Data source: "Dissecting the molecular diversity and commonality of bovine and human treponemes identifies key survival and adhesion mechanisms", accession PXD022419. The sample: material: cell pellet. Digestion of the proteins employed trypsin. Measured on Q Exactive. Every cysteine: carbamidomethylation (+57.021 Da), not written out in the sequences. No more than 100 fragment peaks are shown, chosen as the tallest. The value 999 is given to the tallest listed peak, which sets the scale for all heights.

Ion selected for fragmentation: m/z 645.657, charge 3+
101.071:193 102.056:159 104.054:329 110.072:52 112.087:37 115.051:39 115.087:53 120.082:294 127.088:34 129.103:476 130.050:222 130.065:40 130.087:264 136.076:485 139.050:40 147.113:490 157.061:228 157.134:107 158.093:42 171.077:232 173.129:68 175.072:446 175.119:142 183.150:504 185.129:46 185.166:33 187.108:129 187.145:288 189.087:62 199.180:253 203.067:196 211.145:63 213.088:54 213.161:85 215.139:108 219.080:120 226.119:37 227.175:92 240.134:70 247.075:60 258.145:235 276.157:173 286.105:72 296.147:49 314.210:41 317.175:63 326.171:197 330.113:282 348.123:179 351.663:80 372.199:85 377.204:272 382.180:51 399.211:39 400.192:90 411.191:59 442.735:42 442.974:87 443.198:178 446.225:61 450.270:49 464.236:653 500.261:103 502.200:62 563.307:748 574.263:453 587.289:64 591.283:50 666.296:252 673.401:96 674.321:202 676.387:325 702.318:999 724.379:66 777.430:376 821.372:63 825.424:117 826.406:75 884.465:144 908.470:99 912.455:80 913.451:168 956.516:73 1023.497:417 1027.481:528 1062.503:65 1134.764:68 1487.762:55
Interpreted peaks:
147.113: y(1)+ +K
276.157: y(2)+ +E
377.204: y(3)+ +T
464.236: y(4)+ +S
563.307: y(5)+ +V
676.387: y(6)+ +I
777.430: y(7)+ +T
908.470: y(8)+ +M
1023.497: y(9)+ +D
203.067: b(2)+ +DS
574.263: b(5)+ +TNR
702.318: b(6)+ +Q
351.663: b(6)++
400.192: b(7)++ +P
912.455: b(8)+ +I
1027.481: b(9)+ +D
129.103: y(1)-H2O+
130.087: y(1)-NH3+
258.145: y(2)-H2O+
446.225: y(4)-H2O+
286.105: b(3)-H2O+
175.072: a(2)+
674.321: a(6)+
884.465: a(8)+
171.077: ST-H2O internal
183.150: PI-CO internal
185.166: IV-CO internal
187.108: VS internal
187.145: TI-CO internal
189.087: ST internal
211.145: PI internal
213.161: IV internal
215.139: TI internal
219.080: DM-CO internal
226.119: QP internal
247.075: DM internal
314.210: TIV internal
326.171: PID internal
330.113: DMT-H2O internal
348.123: DMT internal
372.199: TNR internal
399.211: NRQ internal
500.261: TNRQ internal
101.071: imm. Q
102.056: imm. E
104.054: imm. M
112.087: imm. R-NH3
What it could be: {"DSTNRQPIDMTIVSTEK": "almost certain"}
Formula: C79H135N23O31S; Theoretical neutral mass: 1933.9415 Da; Share of listed intensity explained: 73%; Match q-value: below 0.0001; Protein: Uncharacterized protein (FUT82_12540, A0AAE6IVK4); Residues: 278-294; Order not fixed by the main ion series: D1-S2, T3-R5